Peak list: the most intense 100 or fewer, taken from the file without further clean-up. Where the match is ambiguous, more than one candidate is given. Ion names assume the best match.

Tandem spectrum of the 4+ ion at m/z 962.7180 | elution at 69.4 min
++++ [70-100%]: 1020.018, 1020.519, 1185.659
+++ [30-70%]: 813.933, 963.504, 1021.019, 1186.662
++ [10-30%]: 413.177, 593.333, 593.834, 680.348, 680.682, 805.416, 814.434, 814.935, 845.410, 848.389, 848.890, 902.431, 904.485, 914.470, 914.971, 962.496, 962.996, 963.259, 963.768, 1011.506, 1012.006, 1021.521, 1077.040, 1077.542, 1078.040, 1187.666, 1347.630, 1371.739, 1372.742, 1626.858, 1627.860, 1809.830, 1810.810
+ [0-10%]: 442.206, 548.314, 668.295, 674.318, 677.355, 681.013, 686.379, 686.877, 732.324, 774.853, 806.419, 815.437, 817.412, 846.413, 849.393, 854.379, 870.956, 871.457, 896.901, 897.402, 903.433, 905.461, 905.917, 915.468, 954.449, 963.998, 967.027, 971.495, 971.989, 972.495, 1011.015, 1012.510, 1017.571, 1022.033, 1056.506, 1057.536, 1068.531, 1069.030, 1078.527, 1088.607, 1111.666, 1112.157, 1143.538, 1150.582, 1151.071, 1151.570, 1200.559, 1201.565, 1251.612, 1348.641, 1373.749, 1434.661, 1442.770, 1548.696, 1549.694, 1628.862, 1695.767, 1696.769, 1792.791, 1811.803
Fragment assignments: 548.314 y(5), 677.355 y(6), 805.416 y(7), 904.485 y(8), 1017.571 y(9), 1088.607 y(10), 1185.659 y(11), 593.333 y(11)++, 1371.739 y(12), 686.379 y(12)++, 1442.770 y(13), 1626.858 y(15), 813.933 y(15)++, 870.956 y(16)++, 914.470 y(17)++, 971.495 y(18)++, 1020.018 y(19)++, 680.348 y(19)+++, 1077.040 y(20)++, 1150.582 y(21)++, 732.324 b(7), 845.410 b(8), 902.431 b(9), 1056.506 b(11), 1143.538 b(12), 1200.559 b(13), 1347.630 b(14), 674.318 b(14)++, 1434.661 b(15), 1548.696 b(16), 774.853 b(16)++, 1695.767 b(17), 848.389 b(17)++, 1809.830 b(18), 905.461 y(17)-H2O++, 1011.015 y(19)-H2O++, 1011.506 y(19)-NH3++, 1068.531 y(20)-NH3++, 1792.791 b(18)-NH3, 896.901 b(18)-NH3++, 817.412 a(8), 413.177 internal NPNS, 442.206 internal PSAW, 593.834 y(11)++ M+1, 680.682 y(19)+++ M+1, 681.013 y(19)+++ M+2, 686.877 y(12)++ M+1, 806.419 y(7) M+1, 814.434 y(15)++ M+1, 814.935 y(15)++ M+2, 815.437 y(15)++ M+3, 846.413 b(8) M+1, 848.890 b(17)++ M+1, 849.393 b(17)++ M+2, 871.457 y(16)++ M+1, 897.402 b(18)-NH3++ M+1, 903.433 b(9) M+1, 914.971 y(17)++ M+1, 915.468 y(17)++ M+2, 971.989 y(18)++ M+1, 972.495 y(18)++ M+2, 1012.006 y(19)-NH3++ M+1, 1012.510 y(19)-NH3++ M+2, 1020.519 y(19)++ M+1, 1021.019 y(19)++ M+2, 1021.521 y(19)++ M+3, 1069.030 y(20)-NH3++ M+1, 1077.542 y(20)++ M+1, 1078.040 y(20)++ M+2, 1186.662 y(11) M+1, 1187.666 y(11) M+2, 1201.565 b(13) M+1, 1348.641 b(14) M+1, 1372.742 y(12) M+1, 1373.749 y(12) M+2, 1549.694 b(16) M+1, 1627.860 y(15) M+1, 1628.862 y(15) M+2, 1696.769 b(17) M+1
Proposed peptide: STSGQDRIGPGSGFSNFNPNSNPSAWPALVQEGTSRK
Certainty: confident, 99%
Elemental formula: C164H251N51O57; Explained intensity: 84%; Bonds covered: 24 of 36; Organism: Mus musculus; Precursor neutral mass: 3846.843 Da; Order taken from the database: S1-R7, P10-G11, P23-S24, G33-K37

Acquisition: Derived from Mus musculus. Sample details: strain: NRAS-mutated mouse melanoma cells; material: cultured melanoma cells; medium: HAM F-12 with 10% fetal bovine serum; extract: anti-ARAF immunoprecipitation, on-bead tryptic digest. Digestion of the proteins employed trypsin. Which instrument and fragmentation? Q Exactive HF-X and HCD.